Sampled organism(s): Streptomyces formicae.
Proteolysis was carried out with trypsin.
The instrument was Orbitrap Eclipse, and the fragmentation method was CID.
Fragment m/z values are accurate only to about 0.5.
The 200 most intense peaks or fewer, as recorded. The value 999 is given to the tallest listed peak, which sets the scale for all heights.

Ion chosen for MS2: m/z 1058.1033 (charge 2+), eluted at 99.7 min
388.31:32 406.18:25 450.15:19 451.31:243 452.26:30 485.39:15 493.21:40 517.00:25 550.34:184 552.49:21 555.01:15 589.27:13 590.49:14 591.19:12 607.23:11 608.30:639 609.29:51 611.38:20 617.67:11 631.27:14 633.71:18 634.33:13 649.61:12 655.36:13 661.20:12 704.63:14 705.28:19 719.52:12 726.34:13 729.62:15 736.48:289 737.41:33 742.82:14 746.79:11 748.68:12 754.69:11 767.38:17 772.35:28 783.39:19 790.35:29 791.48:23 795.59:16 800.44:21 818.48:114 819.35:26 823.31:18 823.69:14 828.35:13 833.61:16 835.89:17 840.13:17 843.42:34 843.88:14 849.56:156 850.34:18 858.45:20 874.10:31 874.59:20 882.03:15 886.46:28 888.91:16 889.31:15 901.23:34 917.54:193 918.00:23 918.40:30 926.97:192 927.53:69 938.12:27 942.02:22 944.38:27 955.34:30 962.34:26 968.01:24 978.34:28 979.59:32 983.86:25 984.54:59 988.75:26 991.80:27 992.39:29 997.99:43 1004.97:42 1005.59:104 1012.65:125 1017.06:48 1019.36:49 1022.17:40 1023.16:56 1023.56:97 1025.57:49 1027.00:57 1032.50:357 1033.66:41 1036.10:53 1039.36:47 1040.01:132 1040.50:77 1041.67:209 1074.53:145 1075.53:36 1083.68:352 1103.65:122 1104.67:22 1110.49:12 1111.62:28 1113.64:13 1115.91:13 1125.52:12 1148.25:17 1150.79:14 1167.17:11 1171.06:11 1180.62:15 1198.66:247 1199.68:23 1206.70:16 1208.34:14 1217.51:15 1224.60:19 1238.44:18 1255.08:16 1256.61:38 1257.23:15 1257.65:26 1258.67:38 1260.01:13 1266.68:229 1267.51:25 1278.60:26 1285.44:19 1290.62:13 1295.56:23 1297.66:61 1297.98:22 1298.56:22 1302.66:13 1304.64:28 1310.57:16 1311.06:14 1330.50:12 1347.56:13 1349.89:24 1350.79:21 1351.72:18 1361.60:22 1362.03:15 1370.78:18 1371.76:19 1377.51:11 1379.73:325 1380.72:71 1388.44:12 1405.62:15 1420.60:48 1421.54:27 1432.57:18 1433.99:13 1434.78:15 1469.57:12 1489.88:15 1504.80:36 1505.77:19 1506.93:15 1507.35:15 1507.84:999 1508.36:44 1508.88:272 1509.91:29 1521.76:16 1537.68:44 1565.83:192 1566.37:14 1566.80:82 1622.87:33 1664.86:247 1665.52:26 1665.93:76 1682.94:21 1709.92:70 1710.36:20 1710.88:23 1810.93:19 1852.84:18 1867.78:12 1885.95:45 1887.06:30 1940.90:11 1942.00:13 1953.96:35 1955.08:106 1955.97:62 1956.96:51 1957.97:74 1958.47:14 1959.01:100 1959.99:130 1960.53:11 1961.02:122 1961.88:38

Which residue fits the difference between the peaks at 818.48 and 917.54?
Difference 99.06, in line with valine (V) (residue mass 99.07).

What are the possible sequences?
[+304.2071]-TSDPLVDAYLWVK[+304.2071]
How sure: 99%

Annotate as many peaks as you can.
y1 +K[+304.2071] 451.31 | y2 +V 550.34 | y3 +W 736.48 | y4 +L 849.56 | y5 +Y 1012.65 | y6 +A 1083.68 | y7 +D 1198.66 | y8 +V 1297.66 | y10 +PL 1507.84 | y11 +D 1622.87 | y12 +S 1709.92 | b1 +[+304.2071]-T 406.18 | b2 +S 493.21 | b3 +D 608.30 | b5 +PL 818.48 | b6 +V 917.54 | b7 +D 1032.50 | b8 +A 1103.65 | b9 +Y 1266.68 | b10 +L 1379.73 | b11 +W 1565.83 | b12 +V 1664.86 | b5-H2O 800.44 | y1 13C 452.26 | b3 13C 609.29 | y3 13C 737.41 | b5 13C 819.35 | b7 13C 1033.66 | b8 13C 1104.67 | y7 13C 1199.68 | b9 13C 1267.51 | b10 13C 1380.72

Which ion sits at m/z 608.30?
The peak at m/z 608.30 belongs to b3, i.e. the first 3 residues (TSD), charge 1+.